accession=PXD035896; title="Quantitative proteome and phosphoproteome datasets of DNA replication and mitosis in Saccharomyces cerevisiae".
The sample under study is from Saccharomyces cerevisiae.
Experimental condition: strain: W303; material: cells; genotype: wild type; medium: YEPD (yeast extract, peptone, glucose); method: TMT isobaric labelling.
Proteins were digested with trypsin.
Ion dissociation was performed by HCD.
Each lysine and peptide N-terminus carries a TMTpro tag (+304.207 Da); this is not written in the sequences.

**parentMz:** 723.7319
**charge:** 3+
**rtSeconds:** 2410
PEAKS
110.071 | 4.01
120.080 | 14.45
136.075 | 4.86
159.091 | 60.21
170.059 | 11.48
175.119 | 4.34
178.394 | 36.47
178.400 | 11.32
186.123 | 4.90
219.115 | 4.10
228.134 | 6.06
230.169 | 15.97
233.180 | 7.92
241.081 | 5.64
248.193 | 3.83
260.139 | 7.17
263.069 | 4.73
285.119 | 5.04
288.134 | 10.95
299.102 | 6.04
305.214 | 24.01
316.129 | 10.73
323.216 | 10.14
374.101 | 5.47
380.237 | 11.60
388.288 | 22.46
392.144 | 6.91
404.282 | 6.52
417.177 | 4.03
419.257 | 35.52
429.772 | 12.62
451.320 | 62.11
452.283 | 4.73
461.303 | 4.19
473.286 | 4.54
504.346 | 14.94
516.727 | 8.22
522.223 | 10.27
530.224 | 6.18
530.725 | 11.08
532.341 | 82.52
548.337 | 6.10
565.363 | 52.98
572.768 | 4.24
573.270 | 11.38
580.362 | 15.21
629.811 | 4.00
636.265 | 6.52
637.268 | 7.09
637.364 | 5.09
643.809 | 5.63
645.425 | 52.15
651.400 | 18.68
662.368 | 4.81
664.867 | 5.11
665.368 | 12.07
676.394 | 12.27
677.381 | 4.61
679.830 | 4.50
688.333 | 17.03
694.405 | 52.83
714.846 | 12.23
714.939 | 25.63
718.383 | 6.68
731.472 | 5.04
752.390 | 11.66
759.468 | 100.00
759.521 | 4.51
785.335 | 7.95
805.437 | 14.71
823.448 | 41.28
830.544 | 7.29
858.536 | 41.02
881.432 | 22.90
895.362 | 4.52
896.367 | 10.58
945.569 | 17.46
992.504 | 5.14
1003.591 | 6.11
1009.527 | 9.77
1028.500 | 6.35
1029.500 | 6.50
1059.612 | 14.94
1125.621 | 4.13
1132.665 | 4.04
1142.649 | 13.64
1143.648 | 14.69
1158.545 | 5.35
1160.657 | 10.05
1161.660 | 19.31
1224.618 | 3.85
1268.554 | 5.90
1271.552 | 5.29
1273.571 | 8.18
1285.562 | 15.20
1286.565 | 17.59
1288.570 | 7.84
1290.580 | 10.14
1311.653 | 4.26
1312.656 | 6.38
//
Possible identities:
#1 NILNVSGGTWEENK [secure]
Mods: only the fixed ones; Elemental formula: C83[13C]14H155N21[15N]4O30; Error: +0.7 ppm; Explained intensity: 57%; Backbone bonds with an ion: 12 of 13; From protein: Multifunctional tryptophan biosynthesis protein (TRP3, P00937); Protein's organism: Saccharomyces cerevisiae; Measured neutral mass: 2168.174 Da
Peak identities: 159.091 -> immonium W, 228.134 -> int. LN, 260.139 -> int. TW-CO, 288.134 -> int. TW, 305.214 -> intact tag, 316.129 -> int. WE, 417.177 -> int. TWE, 419.257 -> b1, 451.320 -> y1, 504.346 -> a2, 532.341 -> b2, 548.337 -> y2-NH3, 565.363 -> y2, 645.425 -> b3, 676.394 -> y3-H2O, 677.381 -> y3-NH3, 694.405 -> y3, 731.472 -> a4, 759.468 -> b4, 805.437 -> y4-H2O, 823.448 -> y4, 830.544 -> a5, 858.536 -> b5, 945.569 -> b6, 992.504 -> y5-NH3, 1009.527 -> y5, 1059.612 -> b8, 1132.665 -> a9, 1142.649 -> b9-H2O, 1143.648 -> b9-H2O M+1, 1160.657 -> b9, 1224.618 -> y8, 1311.653 -> y9, 1312.656 -> y9 M+1